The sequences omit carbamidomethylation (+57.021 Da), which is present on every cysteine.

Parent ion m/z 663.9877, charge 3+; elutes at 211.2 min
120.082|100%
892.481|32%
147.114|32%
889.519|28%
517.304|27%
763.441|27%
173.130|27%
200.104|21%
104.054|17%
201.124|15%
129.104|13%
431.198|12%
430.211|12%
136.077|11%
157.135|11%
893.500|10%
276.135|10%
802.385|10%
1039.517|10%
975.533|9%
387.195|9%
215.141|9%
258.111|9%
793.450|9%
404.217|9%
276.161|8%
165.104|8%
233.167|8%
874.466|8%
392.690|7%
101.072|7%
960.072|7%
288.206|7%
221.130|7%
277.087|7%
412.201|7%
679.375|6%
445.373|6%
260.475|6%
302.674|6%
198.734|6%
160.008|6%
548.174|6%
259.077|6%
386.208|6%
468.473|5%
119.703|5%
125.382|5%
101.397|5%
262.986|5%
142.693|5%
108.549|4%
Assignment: QAFTPSSTMM[+15.9949]EVFLQEK [high]; or QAFTPSSTM[+15.9949]MEVFLQEK [very low]
The fragments leave the site open.
Mass error: +9.5 ppm
Bond coverage: 8 of 16
From protein: Ubiquitin-associated protein 2-like (UBAP2L, Q14157)
Residues: 422-438
Protein's organism: Homo sapiens
Order not fixed by the main ion series: Q1-A2, F3-M9, V12-F13
Assignments (first sequence):
147.114 y1
276.161 y2
404.217 y3
517.304 y4
763.441 y6
892.481 y7
1039.517 y8
200.104 b2
129.104 y1-H2O
386.208 y3-H2O
387.195 y3-NH3
874.466 y7-H2O
430.211 b4-H2O
431.198 b4-NH3
802.385 b8-H2O
101.072 a1
258.111 internal QE
259.077 internal M[+15.9949]E-H2O
277.087 internal M[+15.9949]E
104.054 imm(M)
120.082 imm(F)

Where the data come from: The analysed material came from Homo sapiens. Conditions of this sample: material: cell line. Proteins were digested with trypsin. Peptide fragmentation: HCD.